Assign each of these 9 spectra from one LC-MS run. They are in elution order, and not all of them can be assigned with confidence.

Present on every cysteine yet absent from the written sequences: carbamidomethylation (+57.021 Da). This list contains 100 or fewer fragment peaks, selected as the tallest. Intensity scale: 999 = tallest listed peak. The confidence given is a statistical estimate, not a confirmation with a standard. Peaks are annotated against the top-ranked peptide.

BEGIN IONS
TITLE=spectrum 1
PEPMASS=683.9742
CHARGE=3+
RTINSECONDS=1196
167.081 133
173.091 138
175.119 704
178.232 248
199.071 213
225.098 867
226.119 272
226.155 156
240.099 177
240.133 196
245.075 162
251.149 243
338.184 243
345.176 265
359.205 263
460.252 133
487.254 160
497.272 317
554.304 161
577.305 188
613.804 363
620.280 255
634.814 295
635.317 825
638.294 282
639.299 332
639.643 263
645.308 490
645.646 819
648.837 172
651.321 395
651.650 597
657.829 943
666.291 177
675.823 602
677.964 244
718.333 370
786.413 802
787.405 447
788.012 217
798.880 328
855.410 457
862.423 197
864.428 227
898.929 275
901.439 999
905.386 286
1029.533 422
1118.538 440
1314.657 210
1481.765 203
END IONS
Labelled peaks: 901.439 [y8]; 657.829 [y12++]; 225.098 [b2]; 786.413 [y7]; 175.119 [y1]; 651.650 [prec-H3PO4+++ iso1]; 1029.533 [y9]; 651.321 [prec-H3PO4+++]; 638.294 [b7-H3PO4]; 345.176 [int. KDT]; 359.205 [y3]; 677.964 [prec-H2O+++]; 338.184 [b3]; 864.428 [y17-H3PO4++]; 1314.657 [y12]; 460.252 [y4]
Proposed peptide: HSLSGSS(ph)PGMKDTPQTPSR
Confidence: 45%
Lower-ranked matches: HSLS(ph)GSSPGMKDTPQTPSR (35%); HSLSGS(ph)SPGMKDTPQTPSR (15%)
These differ only in where the modification sits.

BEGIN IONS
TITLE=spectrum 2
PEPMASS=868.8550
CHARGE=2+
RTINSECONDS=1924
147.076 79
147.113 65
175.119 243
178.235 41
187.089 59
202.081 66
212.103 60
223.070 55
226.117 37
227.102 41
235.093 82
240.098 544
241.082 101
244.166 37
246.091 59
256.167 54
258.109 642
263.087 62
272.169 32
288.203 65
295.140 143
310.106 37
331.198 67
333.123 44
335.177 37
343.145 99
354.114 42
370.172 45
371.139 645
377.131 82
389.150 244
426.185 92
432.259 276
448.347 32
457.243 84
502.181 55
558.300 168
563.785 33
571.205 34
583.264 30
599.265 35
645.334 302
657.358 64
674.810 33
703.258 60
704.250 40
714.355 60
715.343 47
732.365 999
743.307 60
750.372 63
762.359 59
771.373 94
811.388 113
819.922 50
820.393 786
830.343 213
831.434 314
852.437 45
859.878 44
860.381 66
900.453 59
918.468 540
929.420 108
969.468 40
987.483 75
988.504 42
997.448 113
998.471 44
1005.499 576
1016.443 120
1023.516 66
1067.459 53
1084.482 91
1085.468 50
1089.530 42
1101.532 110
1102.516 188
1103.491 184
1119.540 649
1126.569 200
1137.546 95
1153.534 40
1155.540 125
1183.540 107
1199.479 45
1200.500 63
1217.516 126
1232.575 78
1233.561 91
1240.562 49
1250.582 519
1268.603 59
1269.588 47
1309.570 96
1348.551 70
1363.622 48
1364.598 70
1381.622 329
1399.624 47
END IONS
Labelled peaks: 732.365 [y8-H3PO4]; 1119.540 [y12-H3PO4]; 371.139 [b3-H2O]; 258.109 [b2]; 1005.499 [y11-H3PO4]; 240.098 [b2-H2O]; 918.468 [y10-H3PO4]; 1250.582 [y13-H3PO4]; 1381.622 [y14-H3PO4]; 831.434 [y9-H3PO4]; 645.334 [y7-H3PO4]; 432.259 [y4]; 389.150 [b3]; 175.119 [y1]; 830.343 [y8]; 1103.491 [y11]; 558.300 [y6-H3PO4]; 1217.516 [y12]; 1016.443 [y10]; 929.420 [y9]; 241.082 [b2-NH3]; 377.131 [int. MMN]; 235.093 [int. MM-CO]; 1348.551 [y13]; 202.081 [int. NS]; 288.203 [y2]; 1200.500 [y12-NH3]; 263.087 [int. MM]; 703.258 [b6-H2O]; 743.307 [y7]; 246.091 [int. MN]; 502.181 [b4-H2O]; 1085.468 [y11-H2O]; 333.123 [int. MNS]; 704.250 [b6-NH3]; 599.265 [y5]
Proposed peptide: EQMMNSSVSSGS(ph)GSLR
Confidence: 95%
Intensity explained: 64%; Cleavages seen: 12 of 15

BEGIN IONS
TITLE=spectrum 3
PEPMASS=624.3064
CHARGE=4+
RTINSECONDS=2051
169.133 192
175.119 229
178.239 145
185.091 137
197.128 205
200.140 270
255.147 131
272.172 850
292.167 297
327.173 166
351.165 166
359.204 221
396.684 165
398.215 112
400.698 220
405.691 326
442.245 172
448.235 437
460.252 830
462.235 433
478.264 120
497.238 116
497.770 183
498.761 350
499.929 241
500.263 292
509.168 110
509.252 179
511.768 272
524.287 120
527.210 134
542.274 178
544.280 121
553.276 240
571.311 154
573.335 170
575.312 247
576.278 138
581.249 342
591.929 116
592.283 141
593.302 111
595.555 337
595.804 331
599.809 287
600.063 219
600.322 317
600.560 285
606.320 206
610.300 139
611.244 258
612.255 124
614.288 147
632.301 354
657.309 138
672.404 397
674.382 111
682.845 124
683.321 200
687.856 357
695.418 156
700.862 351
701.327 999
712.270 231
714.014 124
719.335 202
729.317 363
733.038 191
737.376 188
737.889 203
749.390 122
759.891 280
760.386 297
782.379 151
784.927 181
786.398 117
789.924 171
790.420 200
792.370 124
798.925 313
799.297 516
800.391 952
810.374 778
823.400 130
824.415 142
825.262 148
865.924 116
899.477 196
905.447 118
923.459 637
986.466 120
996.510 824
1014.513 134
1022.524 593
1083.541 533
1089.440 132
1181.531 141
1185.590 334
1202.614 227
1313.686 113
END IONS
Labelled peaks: 701.327 [y7-H3PO4]; 800.391 [y8-H3PO4]; 272.172 [y2]; 460.252 [y4]; 996.510 [y10-H3PO4]; 810.374 [b8]; 923.459 [b9]; 1022.524 [b10]; 1083.541 [y11-H3PO4]; 799.297 [y7]; 462.235 [b9++]; 687.856 [y13-H3PO4++]; 632.301 [y6]; 700.862 [b13++]; 498.761 [y10-H3PO4++]; 1185.590 [b11]; 405.691 [b8++]; 798.925 [b15++]; 292.167 [int. YK]; 500.263 [b14+++ iso1]; 599.809 [prec-H3PO4++++]; 511.768 [b10++]; 200.140 [b2]; 499.929 [b14+++]; 553.276 [b5]; 175.119 [y1]; 359.204 [y3]; 400.698 [y8-H3PO4++]; 600.063 [prec-H3PO4++++ iso1]; 606.320 [y12-H3PO4++]; 197.128 [int. PV]; 790.420 [b15-H2O++ iso1]; 169.133 [int. PV-CO]; 542.274 [y11-H3PO4++]; 442.245 [y4-H2O]; 789.924 [b15-H2O++]; 351.165 [y7-H3PO4++]; 396.684 [b8-H2O++]; 782.379 [a8]; 614.288 [y6-H2O]; 1181.531 [y11]; 592.283 [b6-H2O]; 610.300 [b6]; 185.091 [int. SP]; 255.147 [y2-NH3]; 792.370 [b8-H2O]; 749.390 [b14++]; 478.264 [int. VYKS]; 905.447 [b9-H2O]; 1313.686 [b12]; 593.302 [b11++]
Proposed peptide: AKTDHGAEIVYKSPVVS(ph)GDTSPR
Confidence: 90%
Intensity explained: 63%; Cleavages seen: 17 of 22

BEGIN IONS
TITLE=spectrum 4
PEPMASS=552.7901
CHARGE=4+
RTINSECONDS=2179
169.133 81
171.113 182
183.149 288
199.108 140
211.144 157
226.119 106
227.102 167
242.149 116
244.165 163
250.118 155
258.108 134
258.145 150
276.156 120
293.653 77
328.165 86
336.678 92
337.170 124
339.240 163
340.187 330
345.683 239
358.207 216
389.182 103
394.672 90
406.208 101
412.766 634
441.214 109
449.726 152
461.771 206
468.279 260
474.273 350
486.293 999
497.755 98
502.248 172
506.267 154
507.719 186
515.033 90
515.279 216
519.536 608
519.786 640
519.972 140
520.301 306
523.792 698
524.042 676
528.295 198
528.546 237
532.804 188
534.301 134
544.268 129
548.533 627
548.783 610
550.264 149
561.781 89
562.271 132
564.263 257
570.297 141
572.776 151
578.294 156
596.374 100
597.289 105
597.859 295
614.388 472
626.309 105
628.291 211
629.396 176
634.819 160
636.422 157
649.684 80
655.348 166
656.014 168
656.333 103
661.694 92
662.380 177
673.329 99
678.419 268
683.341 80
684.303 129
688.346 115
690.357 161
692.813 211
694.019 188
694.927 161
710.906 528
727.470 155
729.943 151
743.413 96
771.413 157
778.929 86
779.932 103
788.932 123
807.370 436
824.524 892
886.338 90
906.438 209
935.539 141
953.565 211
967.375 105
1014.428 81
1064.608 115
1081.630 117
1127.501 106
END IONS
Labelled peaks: 486.293 [y4]; 824.524 [y7]; 412.766 [y7++]; 548.533 [prec-NH3++++]; 548.783 [prec-NH3++++ iso1]; 710.906 [y12++]; 614.388 [y5]; 474.273 [y12+++]; 340.187 [int. PEI]; 597.859 [y10++]; 183.149 [int. PI-CO]; 678.419 [int. PIKPLE]; 468.279 [y4-H2O]; 564.263 [b9++]; 345.683 [b6-H3PO4++]; 528.546 [prec-H3PO4++++ iso1]; 692.813 [b11++]; 953.565 [y8]; 628.291 [b10++]; 528.295 [prec-H3PO4++++]; 694.019 [y17+++]; 532.804 [y9-NH3++]; 507.719 [b8++]; 662.380 [y11++]; 227.102 [int. PE]; 339.240 [int. PIK]; 690.357 [b6-H3PO4]; 211.144 [int. PI]; 727.470 [y6]; 258.145 [y2-H2O]; 199.108 [int. PE-CO]; 258.108 [int. QE]; 534.301 [b4]; 684.303 [b11-NH3++]; 788.932 [y14-H3PO4++]; 276.156 [y2]; 1081.630 [y9]; 242.149 [int. IQ]; 1064.608 [y9-NH3]; 226.119 [b2-NH3]; 597.289 [int. PEIQE]; 389.182 [b3-NH3]; 406.208 [b3]; 596.374 [y5-H2O]; 394.672 [b6++]; 1014.428 [b8]
Proposed peptide: KNYKSS(ph)PEIQEPIKPLEK
Confidence: 70%
Lower-ranked matches: KNYKS(ph)SPEIQEPIKPLEK (30%)
These differ only in where the modification sits.

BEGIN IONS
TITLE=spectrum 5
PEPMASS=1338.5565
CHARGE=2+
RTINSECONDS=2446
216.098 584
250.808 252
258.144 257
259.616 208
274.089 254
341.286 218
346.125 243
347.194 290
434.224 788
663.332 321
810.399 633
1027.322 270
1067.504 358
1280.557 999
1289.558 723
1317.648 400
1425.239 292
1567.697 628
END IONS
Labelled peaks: 434.224 [y4]; 1289.558 [prec-H3PO4++]; 810.399 [y7]; 216.098 [b2]; 1317.648 [y11]; 1067.504 [y9]; 663.332 [y6]; 347.194 [y3]; 258.144 [y2-H2O]; 346.125 [int. SEE]
Proposed peptide: SQSEEQSEAS(ph)SEHLEQFTQSAEK
Confidence: 30%
Lower-ranked matches: SQS(ph)EEQSEASSEHLEQFTQSAEK (25%); SQSEEQS(ph)EASSEHLEQFTQSAEK (25%); SQSEEQSEASS(ph)EHLEQFTQSAEK (10%)
These differ only in where the modification sits.

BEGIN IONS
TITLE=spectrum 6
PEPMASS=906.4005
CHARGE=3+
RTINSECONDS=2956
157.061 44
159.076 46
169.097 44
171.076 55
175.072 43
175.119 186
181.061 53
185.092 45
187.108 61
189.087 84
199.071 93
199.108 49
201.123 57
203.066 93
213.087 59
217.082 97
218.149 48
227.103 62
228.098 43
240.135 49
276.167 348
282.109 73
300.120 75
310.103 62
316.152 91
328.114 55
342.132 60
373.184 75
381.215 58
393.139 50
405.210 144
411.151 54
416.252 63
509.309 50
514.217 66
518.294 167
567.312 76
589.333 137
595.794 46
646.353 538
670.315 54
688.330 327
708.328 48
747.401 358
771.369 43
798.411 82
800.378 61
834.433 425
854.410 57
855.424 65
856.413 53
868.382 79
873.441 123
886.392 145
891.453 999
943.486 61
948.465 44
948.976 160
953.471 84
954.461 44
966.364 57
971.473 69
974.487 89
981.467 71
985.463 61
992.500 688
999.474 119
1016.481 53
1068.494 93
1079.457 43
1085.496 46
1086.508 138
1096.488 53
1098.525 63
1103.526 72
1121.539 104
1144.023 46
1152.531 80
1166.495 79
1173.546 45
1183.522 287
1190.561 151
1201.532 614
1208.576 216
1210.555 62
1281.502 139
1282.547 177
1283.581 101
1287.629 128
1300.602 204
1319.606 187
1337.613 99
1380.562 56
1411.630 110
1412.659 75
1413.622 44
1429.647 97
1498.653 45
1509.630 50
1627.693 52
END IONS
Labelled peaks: 891.453 [y9]; 992.500 [y10]; 1201.532 [b11]; 646.353 [y6]; 834.433 [y8]; 747.401 [y7]; 276.167 [y2]; 688.330 [b6]; 1183.522 [b11-H2O]; 1300.602 [b12]; 1319.606 [y13-H3PO4]; 175.119 [y1]; 518.294 [y4]; 1190.561 [y12-H3PO4]; 405.210 [y3]; 1086.508 [b10]; 589.333 [y5]; 873.441 [y9-H2O]; 1411.630 [b13-H2O]; 1121.539 [y11]; 1283.581 [b12-NH3]; 1429.647 [b13]; 217.082 [int. SE]; 199.071 [int. SE-H2O]; 203.066 [b2]; 1068.494 [b10-H2O]; 316.152 [b3]; 974.487 [y10-H2O]; 953.471 [b9-H2O]; 189.087 [int. ST]; 1152.531 [y22-H3PO4++]; 373.184 [int. SER]; 1103.526 [y11-H2O]; 971.473 [b9]; 514.217 [b5-H2O]; 943.486 [a9]; 187.108 [int. SV]; 854.410 [b8-H2O]; 201.123 [int. IS]; 171.076 [int. ST-H2O]; 670.315 [b6-H2O]; 159.076 [int. TG]; 185.092 [int. PS]; 1173.546 [a11]; 169.097 [int. SV-H2O]; 954.461 [b9-NH3]; 175.072 [a2]
Proposed peptide: SDISERPSVDDVES(ph)ETGSTGALETR
Confidence: 60%
Lower-ranked matches: SDISERPS(ph)VDDVESETGSTGALETR (40%)
These differ only in where the modification sits.

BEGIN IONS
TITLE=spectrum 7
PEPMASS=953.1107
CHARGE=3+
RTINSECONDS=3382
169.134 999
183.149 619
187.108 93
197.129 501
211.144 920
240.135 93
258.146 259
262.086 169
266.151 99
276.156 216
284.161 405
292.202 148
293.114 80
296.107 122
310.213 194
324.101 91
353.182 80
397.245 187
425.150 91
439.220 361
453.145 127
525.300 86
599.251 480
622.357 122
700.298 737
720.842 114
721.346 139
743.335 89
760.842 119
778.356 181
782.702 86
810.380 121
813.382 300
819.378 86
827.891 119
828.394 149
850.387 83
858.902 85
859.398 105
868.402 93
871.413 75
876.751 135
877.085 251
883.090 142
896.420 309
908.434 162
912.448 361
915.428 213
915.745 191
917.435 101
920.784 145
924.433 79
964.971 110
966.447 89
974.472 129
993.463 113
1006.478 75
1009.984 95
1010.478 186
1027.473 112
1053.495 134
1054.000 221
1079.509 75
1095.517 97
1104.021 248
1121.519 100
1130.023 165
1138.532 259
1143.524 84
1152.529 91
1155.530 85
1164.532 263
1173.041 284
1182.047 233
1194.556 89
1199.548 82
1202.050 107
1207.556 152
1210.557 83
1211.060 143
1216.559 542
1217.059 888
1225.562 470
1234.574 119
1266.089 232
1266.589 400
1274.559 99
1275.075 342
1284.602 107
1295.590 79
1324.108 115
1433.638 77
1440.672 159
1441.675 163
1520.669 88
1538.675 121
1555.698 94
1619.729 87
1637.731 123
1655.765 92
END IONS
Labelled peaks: 169.134 [int. PV-CO]; 211.144 [b2]; 700.298 [y5]; 183.149 [a2]; 197.129 [int. PV]; 599.251 [y4]; 1225.562 [y21-H3PO4++]; 284.161 [int. PVS]; 912.448 [y7]; 439.220 [y3]; 896.420 [y14++]; 813.382 [y6]; 1138.532 [y19-H3PO4++]; 258.146 [y2-H2O]; 1104.021 [y18++]; 1182.047 [y20-H3PO4++]; 1054.000 [y17++ iso1]; 276.156 [y2]; 310.213 [b3]; 397.245 [b4]; 1010.478 [y16++ iso1]; 778.356 [y12++]; 262.086 [int. TC]; 1130.023 [b20++]; 1441.675 [y11 iso1]; 1440.672 [y11]; 828.394 [y13++ iso1]; 292.202 [b3-H2O]; 721.346 [y11++ iso1]; 1053.495 [y17++]; 453.145 [int. CYE]; 1637.731 [y13-NH3]; 296.107 [int. CY-CO]; 1538.675 [y12-NH3]; 827.891 [y13++]; 1324.108 [y22++]; 720.842 [y11++]; 1027.473 [y8]; 1121.519 [b20-NH3++]; 266.151 [int. PVS-H2O]; 1274.559 [y21++]; 1095.517 [y18-NH3++]; 1009.984 [y16++]; 1555.698 [y12]; 187.108 [int. VS]; 324.101 [int. CY]; 425.150 [int. TCY]; 819.378 [y13-NH3++]; 1155.530 [y9]; 293.114 [int. YE]; 924.433 [b17-H3PO4++]; 1079.509 [b19++]
Proposed peptide: LPVSSS(ph)TSNLHVDREQDVITCYEK
Confidence: 90%
Intensity explained: 62%; Cleavages seen: 18 of 23

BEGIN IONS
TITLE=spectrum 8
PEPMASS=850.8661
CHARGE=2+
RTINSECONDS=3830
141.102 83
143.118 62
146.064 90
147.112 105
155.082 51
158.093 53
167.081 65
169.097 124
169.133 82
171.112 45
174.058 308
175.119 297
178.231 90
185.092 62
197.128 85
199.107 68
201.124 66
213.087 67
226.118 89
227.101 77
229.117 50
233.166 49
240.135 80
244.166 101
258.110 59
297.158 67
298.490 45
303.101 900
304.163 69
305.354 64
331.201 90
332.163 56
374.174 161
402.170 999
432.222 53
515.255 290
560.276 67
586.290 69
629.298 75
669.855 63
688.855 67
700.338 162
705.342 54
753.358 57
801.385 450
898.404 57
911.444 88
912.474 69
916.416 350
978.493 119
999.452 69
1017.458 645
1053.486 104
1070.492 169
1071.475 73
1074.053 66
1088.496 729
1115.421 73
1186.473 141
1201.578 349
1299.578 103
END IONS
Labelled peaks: 402.170 [b3]; 303.101 [b2]; 1088.496 [y10-H3PO4]; 1017.458 [y9-H3PO4]; 801.385 [y7-H3PO4]; 916.416 [y8-H3PO4]; 1201.578 [y11-H3PO4]; 174.058 [b1]; 175.119 [y1]; 515.255 [b4]; 700.338 [y6-H3PO4]; 374.174 [a3]; 1186.473 [y10]; 1299.578 [y11]; 146.064 [a1]; 629.298 [y5-H3PO4]; 1115.421 [y9]; 586.290 [b5]; 304.163 [y2]; 560.276 [y4]; 201.124 [int. EV-CO]; 258.110 [int. QE]; 158.093 [y1-NH3]; 432.222 [y3]; 229.117 [int. EV]
Proposed peptide: (ac)-MEVLATDTAS(ph)QQER
Confidence: 98%
Intensity explained: 71%; Cleavages seen: 9 of 13

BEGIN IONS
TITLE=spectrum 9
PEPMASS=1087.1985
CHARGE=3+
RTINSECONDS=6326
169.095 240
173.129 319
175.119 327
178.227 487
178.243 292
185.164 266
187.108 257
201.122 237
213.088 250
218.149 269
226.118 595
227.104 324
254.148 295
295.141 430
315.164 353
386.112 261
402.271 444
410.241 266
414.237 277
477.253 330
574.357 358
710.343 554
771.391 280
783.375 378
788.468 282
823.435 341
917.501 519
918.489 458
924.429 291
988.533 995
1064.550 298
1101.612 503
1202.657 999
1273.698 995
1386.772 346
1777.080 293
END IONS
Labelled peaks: 1202.657 [y12]; 988.533 [y10]; 1273.698 [y13]; 226.118 [int. PQ]; 917.501 [y9]; 1101.612 [y11]; 402.271 [y4]; 574.357 [y6]; 315.164 [b3]; 1386.772 [y14]; 173.129 [a2]; 414.237 [b4]; 218.149 [y2]; 410.241 [int. PQLA]; 187.108 [int. VS]; 169.095 [int. VS-H2O]; 201.122 [b2]
Proposed peptide: LSNVSSS(ph)GSINLLES(ph)PQLATLAEDVTAALAK
Confidence: 20%
Lower-ranked matches: LSNVSSSGS(ph)INLLES(ph)PQLATLAEDVTAALAK (20%); LSNVSS(ph)SGSINLLES(ph)PQLATLAEDVTAALAK (20%); LSNVS(ph)SSGSINLLES(ph)PQLATLAEDVTAALAK (10%)
These differ only in where the modification sits.

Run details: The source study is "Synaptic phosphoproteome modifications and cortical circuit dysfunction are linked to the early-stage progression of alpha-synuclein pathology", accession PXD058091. Sample from Mus musculus. Sample details: strain: C57; material: sensorimotor cortex homogenate; treatment: alpha-synuclein preformed fibrils; time: 3 months post-injection; extract: phosphopeptide enrichment (PolyMAC). The digestion used trypsin. Spectra were recorded on Orbitrap Fusion Lumos using HCD fragmentation.